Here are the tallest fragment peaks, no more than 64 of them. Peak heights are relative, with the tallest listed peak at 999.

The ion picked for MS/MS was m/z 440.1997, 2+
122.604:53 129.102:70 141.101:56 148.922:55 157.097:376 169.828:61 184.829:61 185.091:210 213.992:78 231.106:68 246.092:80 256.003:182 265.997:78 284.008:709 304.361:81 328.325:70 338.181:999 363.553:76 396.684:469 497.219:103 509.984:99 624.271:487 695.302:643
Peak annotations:
  338.18 y2
  624.27 y5
  695.30 y6
  396.68 y7²⁺
  185.09 b2
  157.10 a2
Sequence: SPANGDYR
Posterior probability: 0.99
PTMs: none
Elemental formula: C36H54N12O14
Calculated mass: 878.3882 Da
Order not shown by the fragments: N4-D6, Y7-R8

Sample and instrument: In terms of species, the sample is from Homo sapiens. Proteins were subjected to digestion with trypsin. Precursors were fragmented using HCD.